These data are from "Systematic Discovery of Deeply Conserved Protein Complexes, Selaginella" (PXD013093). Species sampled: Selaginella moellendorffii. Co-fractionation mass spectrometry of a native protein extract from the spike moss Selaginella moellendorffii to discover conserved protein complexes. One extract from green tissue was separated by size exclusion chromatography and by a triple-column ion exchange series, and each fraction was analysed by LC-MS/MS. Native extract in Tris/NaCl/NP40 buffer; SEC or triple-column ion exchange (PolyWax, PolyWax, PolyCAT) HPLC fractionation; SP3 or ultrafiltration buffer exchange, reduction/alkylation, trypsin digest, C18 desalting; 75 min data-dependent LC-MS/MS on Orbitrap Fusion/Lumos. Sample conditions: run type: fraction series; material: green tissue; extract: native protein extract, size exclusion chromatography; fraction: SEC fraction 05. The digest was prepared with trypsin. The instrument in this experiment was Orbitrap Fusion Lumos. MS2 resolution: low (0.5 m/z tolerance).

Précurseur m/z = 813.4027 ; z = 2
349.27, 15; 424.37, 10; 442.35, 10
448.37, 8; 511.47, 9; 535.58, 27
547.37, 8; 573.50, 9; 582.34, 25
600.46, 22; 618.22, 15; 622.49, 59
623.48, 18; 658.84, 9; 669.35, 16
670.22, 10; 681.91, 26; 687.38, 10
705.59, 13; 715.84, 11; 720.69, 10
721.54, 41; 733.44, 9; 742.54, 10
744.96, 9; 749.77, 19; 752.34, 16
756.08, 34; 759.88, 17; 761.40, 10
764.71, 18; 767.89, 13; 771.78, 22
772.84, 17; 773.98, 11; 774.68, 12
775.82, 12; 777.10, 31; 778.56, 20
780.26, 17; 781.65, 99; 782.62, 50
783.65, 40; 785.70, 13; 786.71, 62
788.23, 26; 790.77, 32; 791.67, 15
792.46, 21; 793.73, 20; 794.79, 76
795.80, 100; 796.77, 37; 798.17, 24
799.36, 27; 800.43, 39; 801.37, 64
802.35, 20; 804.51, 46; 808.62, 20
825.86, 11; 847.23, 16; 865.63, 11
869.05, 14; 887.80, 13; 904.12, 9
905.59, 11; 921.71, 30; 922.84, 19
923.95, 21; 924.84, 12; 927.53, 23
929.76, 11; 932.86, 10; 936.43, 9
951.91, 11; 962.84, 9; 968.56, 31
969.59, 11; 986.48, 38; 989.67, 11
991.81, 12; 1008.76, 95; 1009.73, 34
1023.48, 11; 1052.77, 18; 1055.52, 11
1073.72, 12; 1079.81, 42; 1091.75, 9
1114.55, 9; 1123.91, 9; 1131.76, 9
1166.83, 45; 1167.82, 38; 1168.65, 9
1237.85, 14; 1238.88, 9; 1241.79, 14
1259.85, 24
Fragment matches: 349.27: y3 | 442.35: b5-H2O | 448.37: y4 | 535.58: y5 | 547.37: b6 | 600.46: b7-H2O | 622.49: y6 | 623.48: y6 isotope | 705.59: b8 | 720.69: y15^2 | 721.54: y7 | 804.51: precursor-H2O^2 | 808.62: y8 | 905.59: b10 | 921.71: y9 | 922.84: y9 isotope | 1008.76: y10 | 1009.73: y10 isotope | 1073.72: b12-H2O | 1079.81: y11 | 1091.75: b12 | 1166.83: y12 | 1167.82: y12 isotope | 1237.85: y13 | 1238.88: y13 isotope | 1259.85: b14-H2O
Leading candidate: EGTTASASISVSSVSSR
Conf.: 0.99
Monoisotopic mass: 1624.7904 Da
Explained intensity: 30%
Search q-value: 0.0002
Protein: Ribosomal protein L37 (SELMODRAFT_134686, D8QZS4)
Protein positions: 80-96
Species: Selaginella moellendorffii
Order not fixed by the main ion series: E1-G2, S15-R17